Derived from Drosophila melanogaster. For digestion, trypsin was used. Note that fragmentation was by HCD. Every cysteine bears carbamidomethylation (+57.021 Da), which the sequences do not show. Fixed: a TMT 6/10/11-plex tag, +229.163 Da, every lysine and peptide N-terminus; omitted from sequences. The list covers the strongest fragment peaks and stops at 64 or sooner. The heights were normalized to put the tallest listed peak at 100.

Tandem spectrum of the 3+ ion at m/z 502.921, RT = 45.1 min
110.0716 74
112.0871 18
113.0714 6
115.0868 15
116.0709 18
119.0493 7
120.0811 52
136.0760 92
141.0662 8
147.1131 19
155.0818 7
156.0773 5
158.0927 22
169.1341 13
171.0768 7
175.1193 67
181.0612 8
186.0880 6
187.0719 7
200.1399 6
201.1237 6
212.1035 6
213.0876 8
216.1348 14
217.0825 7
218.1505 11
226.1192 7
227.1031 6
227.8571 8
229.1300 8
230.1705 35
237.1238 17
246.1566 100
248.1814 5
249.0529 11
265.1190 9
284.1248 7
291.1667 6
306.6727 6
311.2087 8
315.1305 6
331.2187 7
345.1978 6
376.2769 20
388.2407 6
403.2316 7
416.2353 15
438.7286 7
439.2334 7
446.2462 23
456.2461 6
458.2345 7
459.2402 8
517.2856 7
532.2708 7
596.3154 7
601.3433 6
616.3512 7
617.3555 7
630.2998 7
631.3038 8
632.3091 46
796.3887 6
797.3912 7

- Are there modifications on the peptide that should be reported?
  Nope.

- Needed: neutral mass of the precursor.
  1505.741 Da, i.e. (m/z − 1.00728) × 3.

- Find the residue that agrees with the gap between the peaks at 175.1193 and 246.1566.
  Observed 71.0373, residue mass 71.0371, matched to alanine (A).

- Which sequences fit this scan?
    TDADFNRPDAR: near certain, 99%

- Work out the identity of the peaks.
  imm R-NH3 (112.0871), imm F (120.0811), y_1-NH3 (158.0927), y_1 (175.1193), y_2-NH3 (229.1300), cleaved tag (230.1705), y_2 (246.1566), internal-PDA (284.1248), b_1 (331.2187), b_2 (446.2462), y_4 (458.2345), b_3 (517.2856), b_9++ (631.3038), b_4 (632.3091)

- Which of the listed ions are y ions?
  y1, y2 and y4.

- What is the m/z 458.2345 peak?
  The peak at m/z 458.2345 is the ion y_4, which here means the last 4 residues (PDAR), charge 1+.

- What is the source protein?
  Uncharacterized protein, isoform G (Dmel\CG12065, A0A6H2EDG9), residues 571 to 581.

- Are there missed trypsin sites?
  No, none.